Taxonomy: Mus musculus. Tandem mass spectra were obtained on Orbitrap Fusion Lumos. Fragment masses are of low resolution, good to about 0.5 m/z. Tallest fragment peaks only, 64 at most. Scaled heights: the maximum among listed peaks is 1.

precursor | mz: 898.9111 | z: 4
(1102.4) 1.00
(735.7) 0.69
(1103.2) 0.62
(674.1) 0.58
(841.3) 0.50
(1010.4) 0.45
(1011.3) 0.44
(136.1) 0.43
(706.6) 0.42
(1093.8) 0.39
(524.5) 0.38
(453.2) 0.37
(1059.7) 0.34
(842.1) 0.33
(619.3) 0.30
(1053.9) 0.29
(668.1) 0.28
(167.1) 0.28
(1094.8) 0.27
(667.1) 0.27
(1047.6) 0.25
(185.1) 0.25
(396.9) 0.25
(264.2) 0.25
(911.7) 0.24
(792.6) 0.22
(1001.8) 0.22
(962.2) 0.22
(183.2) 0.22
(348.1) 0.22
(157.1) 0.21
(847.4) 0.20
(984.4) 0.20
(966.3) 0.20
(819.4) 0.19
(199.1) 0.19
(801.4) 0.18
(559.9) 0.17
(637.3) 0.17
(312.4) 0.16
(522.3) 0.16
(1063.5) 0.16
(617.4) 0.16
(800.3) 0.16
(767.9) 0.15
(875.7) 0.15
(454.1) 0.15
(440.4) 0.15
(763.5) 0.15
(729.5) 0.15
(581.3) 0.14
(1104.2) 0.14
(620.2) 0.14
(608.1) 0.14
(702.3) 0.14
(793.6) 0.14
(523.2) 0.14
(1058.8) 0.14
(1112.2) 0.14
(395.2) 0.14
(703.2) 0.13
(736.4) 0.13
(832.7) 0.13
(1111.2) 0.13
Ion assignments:
- 157.1: y(1)-18
- 264.2: y(4)^2
- 348.1: b(3)-98 or y(6)^2
- 396.9: y(7)^2
- 440.4: y(8)^2
- 524.5: y(10)^2
- 559.9: y(11)^2
- 667.1: y(13)^2
- 674.1: y(19)^3 or y(20)-98^3
- 706.6: y(20)^3
- 735.7: y(21)^3 or y(14)^2
- 767.9: y(22)^3
- 792.6: y(7)
- 793.6: y(7) M+1
- 800.3: b(7)-98
- 841.3: y(16)^2
- 875.7: y(17)-98^2
- 984.4: b(9)-98
- 1010.4: y(19)^2 or y(20)-98^2
- 1047.6: y(10)
- 1102.4: y(21)^2 or y(22)-98^2
Peptide matches: {"T[+79.9663]PS[+79.9663]PPEEPSPLPSPTAS[+79.9663]PNHTLAPASPAPVRPR": "toss-up, 45%", "TPS[+79.9663]PPEEPS[+79.9663]PLPSPTAS[+79.9663]PNHTLAPASPAPVRPR": "long shot, 20%", "TPSPPEEPS[+79.9663]PLPS[+79.9663]PTAS[+79.9663]PNHTLAPASPAPVRPR": "long shot, 15%", "TPS[+79.9663]PPEEPSPLPS[+79.9663]PTAS[+79.9663]PNHTLAPASPAPVRPR": "long shot, 10%"}
The fragments leave the site open.
Neutral mass: 3591.615 Da